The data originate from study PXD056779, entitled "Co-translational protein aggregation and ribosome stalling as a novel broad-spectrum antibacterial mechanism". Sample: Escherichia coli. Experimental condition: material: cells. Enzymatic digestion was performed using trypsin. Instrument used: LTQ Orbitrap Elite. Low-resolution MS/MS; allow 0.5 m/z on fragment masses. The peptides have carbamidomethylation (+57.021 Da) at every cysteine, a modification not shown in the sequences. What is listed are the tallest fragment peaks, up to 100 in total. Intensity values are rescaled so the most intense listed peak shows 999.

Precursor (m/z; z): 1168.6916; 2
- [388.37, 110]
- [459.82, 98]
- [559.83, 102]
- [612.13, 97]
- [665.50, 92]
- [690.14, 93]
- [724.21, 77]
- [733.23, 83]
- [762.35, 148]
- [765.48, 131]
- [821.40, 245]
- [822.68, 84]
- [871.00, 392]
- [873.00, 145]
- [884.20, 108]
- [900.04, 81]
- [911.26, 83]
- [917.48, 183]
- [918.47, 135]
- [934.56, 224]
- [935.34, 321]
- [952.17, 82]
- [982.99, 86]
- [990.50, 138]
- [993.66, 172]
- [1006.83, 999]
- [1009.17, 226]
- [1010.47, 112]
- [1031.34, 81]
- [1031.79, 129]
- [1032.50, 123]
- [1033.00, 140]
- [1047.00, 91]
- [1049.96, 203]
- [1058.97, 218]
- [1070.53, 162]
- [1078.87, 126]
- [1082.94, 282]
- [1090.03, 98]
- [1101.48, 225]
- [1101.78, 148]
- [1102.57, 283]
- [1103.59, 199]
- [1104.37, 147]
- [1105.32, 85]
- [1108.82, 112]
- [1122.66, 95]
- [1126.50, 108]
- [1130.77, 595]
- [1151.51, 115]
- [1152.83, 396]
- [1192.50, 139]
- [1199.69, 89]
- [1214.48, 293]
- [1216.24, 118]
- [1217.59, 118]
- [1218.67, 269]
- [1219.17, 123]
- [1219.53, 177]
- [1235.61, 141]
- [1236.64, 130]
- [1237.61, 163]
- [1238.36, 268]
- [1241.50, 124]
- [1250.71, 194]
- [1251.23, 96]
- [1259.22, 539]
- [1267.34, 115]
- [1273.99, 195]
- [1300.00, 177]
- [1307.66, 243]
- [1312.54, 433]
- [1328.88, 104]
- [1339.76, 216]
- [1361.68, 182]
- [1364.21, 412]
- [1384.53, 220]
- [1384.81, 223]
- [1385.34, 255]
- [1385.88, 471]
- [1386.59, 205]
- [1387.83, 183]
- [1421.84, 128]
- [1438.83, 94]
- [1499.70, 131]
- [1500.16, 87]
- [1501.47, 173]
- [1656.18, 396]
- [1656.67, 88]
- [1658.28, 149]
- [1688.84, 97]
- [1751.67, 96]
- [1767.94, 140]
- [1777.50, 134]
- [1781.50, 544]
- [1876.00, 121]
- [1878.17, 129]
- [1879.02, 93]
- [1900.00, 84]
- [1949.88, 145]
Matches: {"NVIIIGAGTIGLLAIQCAVALGAK": "90%"}
Calculated monoisotopic mass: 2335.3661 Da | Share of listed intensity explained: 17% | From protein: Galactitol 1-phosphate 5-dehydrogenase (gatD, P0A9S4) | Protein positions: 163-186 | Stretches of unproven order: N1-A7, G8-I10, G11-L12, A14-I15, Q16-K24
What each peak is:
612.13 y7-NH3
821.40 b9-H2O
917.48 y9
918.47 y9 M+1
934.56 b10-H2O
935.34 b10-NH3
1101.48 y11
1122.66 b12
1214.48 y12
1217.59 b13-H2O
1218.67 b13-NH3
1235.61 b13
1236.64 b13 M+1
1384.81 y14
1656.18 y17